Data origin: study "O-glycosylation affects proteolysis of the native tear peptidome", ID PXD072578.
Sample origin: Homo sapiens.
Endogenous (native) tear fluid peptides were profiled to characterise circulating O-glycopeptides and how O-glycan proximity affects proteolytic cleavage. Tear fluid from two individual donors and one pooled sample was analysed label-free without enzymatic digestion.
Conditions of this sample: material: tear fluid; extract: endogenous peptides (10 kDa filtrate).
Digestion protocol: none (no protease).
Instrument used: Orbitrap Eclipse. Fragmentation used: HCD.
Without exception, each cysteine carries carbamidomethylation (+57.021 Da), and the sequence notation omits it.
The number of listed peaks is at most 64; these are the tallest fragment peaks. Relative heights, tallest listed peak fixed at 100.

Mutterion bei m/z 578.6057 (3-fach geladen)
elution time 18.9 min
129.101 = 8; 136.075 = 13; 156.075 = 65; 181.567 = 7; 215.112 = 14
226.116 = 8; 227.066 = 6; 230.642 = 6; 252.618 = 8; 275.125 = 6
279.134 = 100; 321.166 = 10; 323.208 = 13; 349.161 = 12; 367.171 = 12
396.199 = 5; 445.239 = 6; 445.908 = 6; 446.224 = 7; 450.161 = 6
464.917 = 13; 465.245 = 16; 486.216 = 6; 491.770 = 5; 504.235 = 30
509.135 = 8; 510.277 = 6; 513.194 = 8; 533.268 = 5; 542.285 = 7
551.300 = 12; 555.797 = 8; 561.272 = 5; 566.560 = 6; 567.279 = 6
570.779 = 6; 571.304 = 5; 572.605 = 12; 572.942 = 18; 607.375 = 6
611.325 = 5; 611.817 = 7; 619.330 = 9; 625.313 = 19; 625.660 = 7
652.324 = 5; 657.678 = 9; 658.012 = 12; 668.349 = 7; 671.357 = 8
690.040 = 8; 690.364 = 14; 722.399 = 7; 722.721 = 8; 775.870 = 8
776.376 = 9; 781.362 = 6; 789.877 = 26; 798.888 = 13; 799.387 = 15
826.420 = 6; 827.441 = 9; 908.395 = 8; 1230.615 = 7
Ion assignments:
156.075: y1
504.235: y5
252.618: y5(2+)
826.420: y8
491.770: y9(2+)
555.797: y10(2+)
668.349: y12(2+)
227.066: b2
908.395: b8
789.877: b15(2+)
275.125: y2-H2O
611.325: y11-NH3(2+)
781.362: b15-NH3(2+)
572.605: parent-H2O(3+)
572.942: parent-NH3(3+)
323.208: int(PPK)
349.161: int(PGGH)
510.277: int(PQQR)
Candidates:
- (-17.03)-QDDGPQQRPPKPGGHH (confidence 0.90)
Mods: cyclisation to pyroglutamate on the N-terminus
Calculated mass: 1732.8030 Da
Precursor mass error: -4.4 ppm
Matched intensity: 33%
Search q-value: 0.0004
Protein: Proline-rich protein 4 (PRR4, Q16378)
Residues: 65-80
Taxon: Homo sapiens
Neutral mass: 1732.795 Da
Residues whose order the peaks leave open: Q1-D2, D3-G4, P5-Q6, P9-K11, P12-H15